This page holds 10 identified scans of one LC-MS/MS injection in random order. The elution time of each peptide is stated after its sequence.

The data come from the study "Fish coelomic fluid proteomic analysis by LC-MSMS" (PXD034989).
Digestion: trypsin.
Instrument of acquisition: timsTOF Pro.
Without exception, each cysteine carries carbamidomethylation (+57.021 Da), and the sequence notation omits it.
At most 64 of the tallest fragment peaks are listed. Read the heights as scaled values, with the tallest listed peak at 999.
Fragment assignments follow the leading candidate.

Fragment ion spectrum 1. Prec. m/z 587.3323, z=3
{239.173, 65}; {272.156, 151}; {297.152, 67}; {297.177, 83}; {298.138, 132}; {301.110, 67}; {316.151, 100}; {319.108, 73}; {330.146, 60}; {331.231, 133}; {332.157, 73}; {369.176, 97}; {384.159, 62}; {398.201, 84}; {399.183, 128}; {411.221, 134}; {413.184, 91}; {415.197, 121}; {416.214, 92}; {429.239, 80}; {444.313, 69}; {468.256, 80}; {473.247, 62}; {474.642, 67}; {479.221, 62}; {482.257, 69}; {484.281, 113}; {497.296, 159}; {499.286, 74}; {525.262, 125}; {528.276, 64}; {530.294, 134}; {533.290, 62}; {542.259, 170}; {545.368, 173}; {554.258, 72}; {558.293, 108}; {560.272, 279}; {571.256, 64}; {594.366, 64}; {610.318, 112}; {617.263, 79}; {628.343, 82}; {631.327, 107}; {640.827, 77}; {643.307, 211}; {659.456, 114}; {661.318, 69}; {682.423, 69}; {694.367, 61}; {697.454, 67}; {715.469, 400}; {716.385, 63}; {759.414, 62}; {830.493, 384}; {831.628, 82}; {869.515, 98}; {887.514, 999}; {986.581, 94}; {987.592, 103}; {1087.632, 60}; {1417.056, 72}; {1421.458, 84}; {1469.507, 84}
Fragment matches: 331.23 is y3 +AIK, 444.31 is y4 +L, 545.37 is y5 +T, 715.47 is y7 +GL, 830.49 is y8 +D, 887.51 is y9 +G, 986.58 is y10 +V, 1087.63 is y11 +T, 429.24 is b4, 560.27 is b5 +M, 697.45 is y7-18, 869.52 is y9-18, 411.22 is b4-18, 542.26 is b5-18, 298.14 is int(DLS-18), 316.15 is int(DLS), 987.59 is y10 M+1
Top hit: IDLSMLTVGDGLTLAIK
Assignment confidence: secure
tR = 95.0 min

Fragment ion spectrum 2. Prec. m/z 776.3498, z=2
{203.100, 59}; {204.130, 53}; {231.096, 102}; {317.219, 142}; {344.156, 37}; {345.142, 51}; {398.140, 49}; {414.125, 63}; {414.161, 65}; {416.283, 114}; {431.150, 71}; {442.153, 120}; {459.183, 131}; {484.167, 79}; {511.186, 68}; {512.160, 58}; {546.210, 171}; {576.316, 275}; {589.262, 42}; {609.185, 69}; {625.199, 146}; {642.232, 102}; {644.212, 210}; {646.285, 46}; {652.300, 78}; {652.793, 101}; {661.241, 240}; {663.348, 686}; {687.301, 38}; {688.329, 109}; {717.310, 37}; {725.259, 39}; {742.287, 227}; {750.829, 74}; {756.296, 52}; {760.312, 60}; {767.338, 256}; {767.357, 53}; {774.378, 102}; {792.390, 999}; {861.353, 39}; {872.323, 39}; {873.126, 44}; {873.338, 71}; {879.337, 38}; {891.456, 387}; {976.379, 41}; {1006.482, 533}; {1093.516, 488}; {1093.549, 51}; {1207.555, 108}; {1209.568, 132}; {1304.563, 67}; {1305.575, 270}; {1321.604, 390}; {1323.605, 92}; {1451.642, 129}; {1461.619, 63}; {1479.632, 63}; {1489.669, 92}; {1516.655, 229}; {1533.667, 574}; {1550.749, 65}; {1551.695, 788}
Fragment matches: 317.22 is y3 +LGK, 416.28 is y4 +V, 576.32 is y5 +C, 663.35 is y6 +S, 792.39 is y7 +E, 891.46 is y8 +V, 1006.48 is y9 +D, 1093.52 is y10 +S, 1207.56 is y11 +N, 1321.60 is y12 +N, 231.10 is b2 +TE, 345.14 is b3 +N, 459.18 is b4 +N, 546.21 is b5 +S, 661.24 is b6 +D, 760.31 is b7 +V, 976.38 is b9 +ES, 774.38 is y7-18, 1304.56 is y12-17, 652.30 is y12-18^2, 652.79 is y12-17^2, 717.31 is y13-17^2, 442.15 is b4-17, 644.21 is b6-17, 872.32 is b8-17, 203.10 is a2, 767.34 is parent-18^2, 1551.70 is parent, 431.15 is int(NNSD)
Top hit: TENNSDVESCVLGK
Assignment confidence: secure
tR = 33.1 min

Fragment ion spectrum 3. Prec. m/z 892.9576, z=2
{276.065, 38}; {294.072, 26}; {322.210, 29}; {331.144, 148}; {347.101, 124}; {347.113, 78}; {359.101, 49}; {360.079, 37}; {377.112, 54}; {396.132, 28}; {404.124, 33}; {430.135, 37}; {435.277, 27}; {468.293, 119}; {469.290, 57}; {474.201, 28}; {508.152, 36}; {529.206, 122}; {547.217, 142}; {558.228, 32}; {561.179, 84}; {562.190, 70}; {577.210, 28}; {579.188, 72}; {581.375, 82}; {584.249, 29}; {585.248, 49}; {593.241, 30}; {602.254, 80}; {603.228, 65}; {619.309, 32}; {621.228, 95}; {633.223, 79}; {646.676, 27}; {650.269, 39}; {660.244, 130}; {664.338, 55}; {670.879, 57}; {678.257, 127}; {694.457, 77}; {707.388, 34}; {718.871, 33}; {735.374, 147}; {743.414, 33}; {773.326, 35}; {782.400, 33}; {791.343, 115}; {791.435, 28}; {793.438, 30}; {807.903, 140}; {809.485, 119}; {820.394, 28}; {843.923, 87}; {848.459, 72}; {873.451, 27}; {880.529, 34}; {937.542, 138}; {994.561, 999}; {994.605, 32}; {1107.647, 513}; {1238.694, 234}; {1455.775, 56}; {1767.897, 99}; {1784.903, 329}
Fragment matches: 468.29 is y4, 581.38 is y5 +L, 694.46 is y6 +L, 809.49 is y7 +D, 880.53 is y8 +A, 937.54 is y9 +G, 994.56 is y10 +G, 1107.65 is y11 +L, 1238.69 is y12 +M, 807.90 is y15^2 +CDT, 331.14 is b3 +VAC, 547.22 is b5 +DT, 678.26 is b6 +M, 791.34 is b7 +L, 718.87 is y14-18^2, 529.21 is b5-18, 660.24 is b6-18, 773.33 is b7-18, 1784.90 is parent, 276.07 is int(CD), 347.10 is int(ACD), 359.10 is int(CDT-18), 377.11 is int(CDT), 508.15 is int(CDTM)
Top hit: VACDTMLGGADLLHALK
Assignment confidence: secure
tR = 72.6 min

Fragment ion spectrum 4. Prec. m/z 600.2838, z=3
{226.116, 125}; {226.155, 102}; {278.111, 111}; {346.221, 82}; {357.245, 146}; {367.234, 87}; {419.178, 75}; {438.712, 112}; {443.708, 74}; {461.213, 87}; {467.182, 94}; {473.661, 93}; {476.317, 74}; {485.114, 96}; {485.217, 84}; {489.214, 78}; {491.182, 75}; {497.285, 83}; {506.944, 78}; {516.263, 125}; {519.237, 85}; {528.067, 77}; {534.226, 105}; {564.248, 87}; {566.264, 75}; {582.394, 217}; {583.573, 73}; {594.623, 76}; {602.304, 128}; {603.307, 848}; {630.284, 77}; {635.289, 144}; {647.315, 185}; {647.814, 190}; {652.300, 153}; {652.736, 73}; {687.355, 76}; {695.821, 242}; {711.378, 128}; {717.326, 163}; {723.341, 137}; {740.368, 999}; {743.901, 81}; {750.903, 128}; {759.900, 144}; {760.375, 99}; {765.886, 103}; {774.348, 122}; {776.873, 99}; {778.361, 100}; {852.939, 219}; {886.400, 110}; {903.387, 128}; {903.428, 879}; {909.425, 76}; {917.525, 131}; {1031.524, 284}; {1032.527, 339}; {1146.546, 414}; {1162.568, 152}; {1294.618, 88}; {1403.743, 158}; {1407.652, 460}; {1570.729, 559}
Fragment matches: 603.31 is y5, 740.37 is y6 +H, 903.43 is y7 +Y, 1031.52 is y8 +K, 516.26 is y8^2, 1146.55 is y9 +D, 647.32 is y10^2 +F, 1407.65 is y11 +N, 1570.73 is y12 +Y, 723.34 is y6-17, 886.40 is y7-17, 443.71 is y7-17^2, 695.82 is y11-17^2, 776.87 is y12-18^2, 635.29 is b5-18, 278.11 is int(YN), 647.81 is y10^2 M+1, 1032.53 is y8 M+1
Top hit: EVYNFDKYHEEAVR
Assignment confidence: secure
tR = 33.7 min

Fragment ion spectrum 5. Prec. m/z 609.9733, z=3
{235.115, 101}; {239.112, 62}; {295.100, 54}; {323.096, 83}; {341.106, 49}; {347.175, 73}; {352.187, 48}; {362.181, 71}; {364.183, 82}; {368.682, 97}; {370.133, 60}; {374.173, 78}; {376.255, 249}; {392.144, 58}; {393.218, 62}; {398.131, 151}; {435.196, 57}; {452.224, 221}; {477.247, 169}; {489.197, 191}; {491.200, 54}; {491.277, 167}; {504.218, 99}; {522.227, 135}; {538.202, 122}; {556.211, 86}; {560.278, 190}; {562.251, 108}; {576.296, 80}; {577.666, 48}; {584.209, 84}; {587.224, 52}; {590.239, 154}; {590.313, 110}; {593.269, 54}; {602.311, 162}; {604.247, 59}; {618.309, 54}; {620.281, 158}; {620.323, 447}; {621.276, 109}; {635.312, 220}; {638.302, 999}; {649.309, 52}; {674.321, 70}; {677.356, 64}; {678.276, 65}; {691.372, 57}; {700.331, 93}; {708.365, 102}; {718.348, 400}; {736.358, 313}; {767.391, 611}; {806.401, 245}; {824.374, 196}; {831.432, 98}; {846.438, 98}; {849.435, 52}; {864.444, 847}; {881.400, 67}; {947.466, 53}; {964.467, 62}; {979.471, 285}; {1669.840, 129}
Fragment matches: 376.26 is y3 +TKK, 491.28 is y4 +D, 620.32 is y5 +E, 767.39 is y6 +F, 864.44 is y7 +P, 979.47 is y8 +D, 1669.84 is y14, 522.23 is b5, 635.31 is b6 +I, 736.36 is b7 +T, 368.68 is b7^2, 849.44 is b8 +L, 964.47 is b9 +D, 602.31 is y5-18, 846.44 is y7-18, 504.22 is b5-18, 718.35 is b7-18, 831.43 is b8-18, 708.37 is a7, 392.14 is int(FED), 477.25 is int(PHEI), 489.20 is int(DPFE), 590.24 is int(PFEDT), 691.37 is int(PHEITL)
Top hit: GTPHEITLDPFEDTKK
Assignment confidence: secure
tR = 46.2 min

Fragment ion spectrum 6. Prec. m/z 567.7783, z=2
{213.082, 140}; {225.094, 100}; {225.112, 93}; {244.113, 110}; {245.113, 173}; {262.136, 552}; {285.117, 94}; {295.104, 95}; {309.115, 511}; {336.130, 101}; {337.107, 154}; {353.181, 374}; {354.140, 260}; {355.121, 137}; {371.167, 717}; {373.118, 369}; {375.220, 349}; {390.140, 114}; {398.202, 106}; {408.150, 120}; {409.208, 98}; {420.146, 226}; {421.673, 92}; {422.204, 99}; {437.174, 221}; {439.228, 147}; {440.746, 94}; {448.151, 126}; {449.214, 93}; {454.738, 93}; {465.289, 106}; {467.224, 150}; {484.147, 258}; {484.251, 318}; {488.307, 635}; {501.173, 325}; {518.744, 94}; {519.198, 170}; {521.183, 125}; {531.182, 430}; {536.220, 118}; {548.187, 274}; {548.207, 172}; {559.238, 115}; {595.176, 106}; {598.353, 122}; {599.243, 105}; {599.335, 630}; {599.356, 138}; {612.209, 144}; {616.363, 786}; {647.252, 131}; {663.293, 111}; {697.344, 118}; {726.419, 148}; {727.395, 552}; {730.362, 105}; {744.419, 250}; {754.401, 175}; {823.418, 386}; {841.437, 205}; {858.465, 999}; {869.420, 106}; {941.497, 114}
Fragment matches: 262.14 is y2 +DK, 375.22 is y3 +I, 488.31 is y4 +L, 616.36 is y5 +Q, 744.42 is y6 +Q, 858.47 is y7 +N, 647.25 is b5, 245.11 is y2-17, 598.35 is y5-18, 599.34 is y5-17, 726.42 is y6-18, 727.40 is y6-17, 841.44 is y7-17, 941.50 is y8-64, 373.12 is b3-18, 501.17 is b4-18, 371.17 is int(NQQ), 390.14 is int(M(ox)NQ), 484.25 is int(NQQL)
Top hit: EM(ox)NQQLIDK
Assignment confidence: secure
tR = 12.6 min

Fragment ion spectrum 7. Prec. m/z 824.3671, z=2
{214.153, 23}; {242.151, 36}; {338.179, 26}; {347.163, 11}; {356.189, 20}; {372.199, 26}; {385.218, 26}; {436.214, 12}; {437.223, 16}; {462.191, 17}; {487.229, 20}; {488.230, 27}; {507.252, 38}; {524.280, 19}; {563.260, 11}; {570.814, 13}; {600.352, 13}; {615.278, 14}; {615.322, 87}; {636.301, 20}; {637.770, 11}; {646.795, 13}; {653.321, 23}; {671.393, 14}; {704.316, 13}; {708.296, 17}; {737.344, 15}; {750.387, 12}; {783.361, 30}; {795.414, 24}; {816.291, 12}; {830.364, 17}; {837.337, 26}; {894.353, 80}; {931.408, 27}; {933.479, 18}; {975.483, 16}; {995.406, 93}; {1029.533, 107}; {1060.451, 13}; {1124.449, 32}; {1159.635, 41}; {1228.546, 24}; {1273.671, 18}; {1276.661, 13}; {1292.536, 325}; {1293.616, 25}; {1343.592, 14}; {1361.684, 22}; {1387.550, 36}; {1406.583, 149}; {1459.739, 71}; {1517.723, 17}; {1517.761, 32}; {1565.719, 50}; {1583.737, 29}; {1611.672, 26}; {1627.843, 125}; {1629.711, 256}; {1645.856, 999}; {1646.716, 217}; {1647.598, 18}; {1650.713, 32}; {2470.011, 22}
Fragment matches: 347.16 is y3 +GDR, 462.19 is y4 +D, 708.30 is y6 +M(ox)V, 837.34 is y7 +E, 894.35 is y8 +G, 995.41 is y9 +T, 1124.45 is y10 +E, 1292.54 is y12 +PA, 1406.58 is y13 +N, 242.15 is b2 +QL, 356.19 is b3 +N, 524.28 is b5 +PA, 653.32 is b6 +E, 830.36 is y8-64, 931.41 is y9-64, 1060.45 is y10-64, 1228.55 is y12-64, 637.77 is y12-18^2, 338.18 is b3-18, 436.21 is b4-17, 507.25 is b5-17, 636.30 is b6-17, 737.34 is b7-17, 214.15 is a2
Top hit: QLNPAETGEM(ox)VDGDR
Assignment confidence: secure
tR = 29.9 min

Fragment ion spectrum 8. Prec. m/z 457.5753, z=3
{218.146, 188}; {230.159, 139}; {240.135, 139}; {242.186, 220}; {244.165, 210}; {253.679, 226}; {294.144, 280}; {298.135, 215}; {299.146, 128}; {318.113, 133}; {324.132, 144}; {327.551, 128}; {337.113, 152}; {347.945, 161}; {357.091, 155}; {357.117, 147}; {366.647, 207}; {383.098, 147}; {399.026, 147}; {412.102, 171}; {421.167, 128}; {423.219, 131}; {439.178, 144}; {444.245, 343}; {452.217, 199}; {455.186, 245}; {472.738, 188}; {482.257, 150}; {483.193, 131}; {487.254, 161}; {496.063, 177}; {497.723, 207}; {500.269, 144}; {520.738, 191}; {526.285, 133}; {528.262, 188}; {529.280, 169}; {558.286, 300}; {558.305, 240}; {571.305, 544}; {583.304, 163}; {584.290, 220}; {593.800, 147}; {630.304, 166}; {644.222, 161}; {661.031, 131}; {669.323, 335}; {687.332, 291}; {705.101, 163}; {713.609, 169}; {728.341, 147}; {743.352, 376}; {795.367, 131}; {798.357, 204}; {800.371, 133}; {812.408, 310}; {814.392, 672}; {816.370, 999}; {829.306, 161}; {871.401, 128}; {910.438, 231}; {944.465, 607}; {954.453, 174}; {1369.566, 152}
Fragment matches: 218.15 is y2 +AK, 444.25 is y4 +PE, 558.29 is y5 +N, 687.33 is y6 +E, 816.37 is y7 +E, 944.47 is y8 +K, 472.74 is y8^2, 529.28 is y9^2 +L, 593.80 is y10^2 +E, 669.32 is y6-18, 798.36 is y7-18, 910.44 is b8-17, 500.27 is int(ELKE)
Top hit: IAELKEENPEAK
Assignment confidence: secure
tR = 18.4 min

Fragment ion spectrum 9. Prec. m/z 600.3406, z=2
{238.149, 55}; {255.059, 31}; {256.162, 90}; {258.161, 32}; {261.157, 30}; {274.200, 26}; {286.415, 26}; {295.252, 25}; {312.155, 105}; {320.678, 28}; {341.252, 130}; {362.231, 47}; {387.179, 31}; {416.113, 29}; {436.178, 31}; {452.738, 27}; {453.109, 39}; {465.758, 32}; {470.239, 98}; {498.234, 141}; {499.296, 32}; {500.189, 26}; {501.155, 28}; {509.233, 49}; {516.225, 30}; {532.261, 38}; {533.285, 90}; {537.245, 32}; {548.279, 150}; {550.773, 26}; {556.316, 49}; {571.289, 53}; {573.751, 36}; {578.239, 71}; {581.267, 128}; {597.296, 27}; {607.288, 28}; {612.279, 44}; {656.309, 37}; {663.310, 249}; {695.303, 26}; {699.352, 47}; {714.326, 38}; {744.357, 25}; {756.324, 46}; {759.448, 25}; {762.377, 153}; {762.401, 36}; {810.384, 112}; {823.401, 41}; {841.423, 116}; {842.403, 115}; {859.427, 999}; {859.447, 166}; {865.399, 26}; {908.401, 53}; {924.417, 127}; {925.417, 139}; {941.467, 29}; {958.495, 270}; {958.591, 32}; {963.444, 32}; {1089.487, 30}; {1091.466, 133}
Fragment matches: 261.16 is y2 +NK, 548.28 is y4 +WT, 663.31 is y5 +D, 762.38 is y6 +V, 859.43 is y7 +P, 958.50 is y8 +V, 341.25 is b3 +IKV, 744.36 is y6-18, 841.42 is y7-18, 842.40 is y7-17, 941.47 is y8-17, 312.16 is int(PVD), 498.23 is int(PVDW)
Top hit: IKVPVDWTNK
Assignment confidence: secure
tR = 42.8 min

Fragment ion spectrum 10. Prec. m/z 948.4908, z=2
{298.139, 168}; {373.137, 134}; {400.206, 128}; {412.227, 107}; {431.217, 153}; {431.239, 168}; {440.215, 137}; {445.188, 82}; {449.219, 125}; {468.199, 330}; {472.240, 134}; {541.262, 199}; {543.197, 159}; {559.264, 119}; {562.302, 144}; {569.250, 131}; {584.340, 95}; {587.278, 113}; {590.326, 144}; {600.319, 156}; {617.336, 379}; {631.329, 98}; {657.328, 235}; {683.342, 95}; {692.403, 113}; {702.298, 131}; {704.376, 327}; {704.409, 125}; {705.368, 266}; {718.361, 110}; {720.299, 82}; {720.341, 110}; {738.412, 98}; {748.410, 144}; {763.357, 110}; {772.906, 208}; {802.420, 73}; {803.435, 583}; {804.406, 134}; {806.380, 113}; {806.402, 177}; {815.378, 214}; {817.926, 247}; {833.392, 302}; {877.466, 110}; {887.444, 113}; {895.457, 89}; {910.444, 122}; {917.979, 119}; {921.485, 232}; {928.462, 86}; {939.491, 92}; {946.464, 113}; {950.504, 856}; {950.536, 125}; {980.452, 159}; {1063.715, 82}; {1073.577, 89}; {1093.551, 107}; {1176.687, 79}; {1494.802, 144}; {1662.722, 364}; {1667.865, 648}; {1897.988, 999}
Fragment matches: 431.24 is y3 +HFK, 617.34 is y5 +SV, 704.38 is y6 +S, 803.44 is y7 +V, 950.50 is y8 +F, 1176.69 is y10 +LL, 1667.87 is y15, 720.30 is b7, 833.39 is b8 +L, 946.46 is b9 +L, 1093.55 is b10 +F, 600.32 is y5-17, 738.41 is y13-18^2, 298.14 is b3-18, 587.28 is b6-18, 702.30 is b7-18, 815.38 is b8-18, 928.46 is b9-18, 939.49 is parent-18^2
Top hit: DLSSTTDLLFVSSVHFK
Assignment confidence: secure
tR = 101.6 min